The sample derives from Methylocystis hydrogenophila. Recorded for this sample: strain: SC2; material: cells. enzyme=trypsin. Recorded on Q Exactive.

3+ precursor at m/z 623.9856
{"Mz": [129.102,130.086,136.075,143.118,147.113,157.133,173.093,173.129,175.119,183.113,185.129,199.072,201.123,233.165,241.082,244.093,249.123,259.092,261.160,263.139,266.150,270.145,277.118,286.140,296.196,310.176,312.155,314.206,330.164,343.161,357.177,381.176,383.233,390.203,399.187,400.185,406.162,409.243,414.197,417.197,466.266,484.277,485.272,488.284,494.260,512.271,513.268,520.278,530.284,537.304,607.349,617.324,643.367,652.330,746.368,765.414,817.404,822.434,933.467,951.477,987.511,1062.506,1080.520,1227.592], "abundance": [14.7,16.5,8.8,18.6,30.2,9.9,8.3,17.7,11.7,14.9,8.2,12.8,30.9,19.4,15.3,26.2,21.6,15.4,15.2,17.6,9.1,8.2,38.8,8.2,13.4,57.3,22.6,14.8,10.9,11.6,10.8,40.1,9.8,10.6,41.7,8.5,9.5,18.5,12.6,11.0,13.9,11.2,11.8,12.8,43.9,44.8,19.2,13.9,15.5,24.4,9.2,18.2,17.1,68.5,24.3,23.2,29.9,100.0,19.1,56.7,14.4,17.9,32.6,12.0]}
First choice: ESLSILFEEGLDQVYK 0.99
Formula: C85H132N18O29; Calculated mass: 1868.9408 Da; Mass error: -3.1 ppm; Explained intensity: 75%; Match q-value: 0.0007; Neutral mass: 1868.935 Da; Residues whose order the peaks leave open: E1-L3
Marked peaks:
147.113 y1
310.176 y2
409.243 y3
537.304 y4
652.330 y5
765.414 y6
822.434 y7
951.477 y8
1080.520 y9
1227.592 y10
330.164 b3
417.197 b4
530.284 b5
643.367 b6
129.102 y1-H2O
130.086 y1-NH3
520.278 y4-NH3
933.467 y8-H2O
1062.506 y9-H2O
199.072 b2-H2O
312.155 b3-H2O
399.187 b4-H2O
512.271 b5-H2O
173.129 internal-SL-CO
183.113 internal-SL-H2O
201.123 internal-SL
233.165 internal-LF-CO
241.082 internal-EE-H2O
244.093 internal-DQ
249.123 internal-FE-CO
259.092 internal-EE
261.160 internal-LF
263.139 internal-VY
277.118 internal-FE
286.140 internal-GLD
296.196 internal-LSI-H2O
314.206 internal-LSI
343.161 internal-DQV
357.177 internal-LDQ
390.203 internal-LFE
406.162 internal-FEE
414.197 internal-GLDQ
136.075 Y immonium